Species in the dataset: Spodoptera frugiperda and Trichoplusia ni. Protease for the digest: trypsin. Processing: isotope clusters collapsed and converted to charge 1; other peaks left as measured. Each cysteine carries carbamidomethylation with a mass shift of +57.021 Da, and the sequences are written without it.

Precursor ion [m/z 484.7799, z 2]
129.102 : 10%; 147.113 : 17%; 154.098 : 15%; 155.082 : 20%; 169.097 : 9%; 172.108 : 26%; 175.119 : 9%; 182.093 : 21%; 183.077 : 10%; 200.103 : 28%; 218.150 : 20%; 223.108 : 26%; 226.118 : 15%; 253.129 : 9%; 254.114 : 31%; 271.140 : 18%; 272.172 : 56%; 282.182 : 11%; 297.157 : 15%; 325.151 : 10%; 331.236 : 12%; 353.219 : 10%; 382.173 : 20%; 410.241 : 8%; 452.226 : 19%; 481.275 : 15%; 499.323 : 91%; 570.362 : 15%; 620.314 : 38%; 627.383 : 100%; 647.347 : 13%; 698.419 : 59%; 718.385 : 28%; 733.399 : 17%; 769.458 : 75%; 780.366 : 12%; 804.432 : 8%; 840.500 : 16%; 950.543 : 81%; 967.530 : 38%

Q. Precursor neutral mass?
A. 967.545 Da, calculated as (m/z − 1.00728) × 2.

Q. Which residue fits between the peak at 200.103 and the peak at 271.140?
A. It works out to 71.037, which fits alanine (A) (residue mass 71.037).

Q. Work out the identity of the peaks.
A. [(147.113, "y1 +K"), (218.150, "y2 +A"), (331.236, "y3 +L"), (499.323, "y5 +PA"), (570.362, "y6 +A"), (627.383, "y7 +G"), (698.419, "y8 +A"), (769.458, "y9 +A"), (840.500, "y10 +A"), (200.103, "b2 +QA"), (271.140, "b3 +A"), (129.102, "y1-H2O"), (182.093, "b2-H2O"), (183.077, "b2-NH3"), (253.129, "b3-H2O"), (254.114, "b3-NH3"), (325.151, "b4-NH3"), (382.173, "b5-NH3"), (452.226, "b6-H2O"), (620.314, "b8-H2O"), (733.399, "b9-H2O"), (804.432, "b10-H2O"), (172.108, "a2"), (169.097, "internal-AP"), (226.118, "internal-GAP"), (282.182, "internal-PAL"), (297.157, "internal-AGAP"), (353.219, "internal-APAL")]

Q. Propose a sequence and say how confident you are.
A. QAAAGAPALAK [0.99]

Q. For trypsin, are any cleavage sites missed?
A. The peptide contains none.

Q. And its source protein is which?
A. Serine/threonine protein phosphatase 2A regulatory subunit (LOC113504892, A0A7E5WRC6, Trichoplusia ni), residues 454 to 464.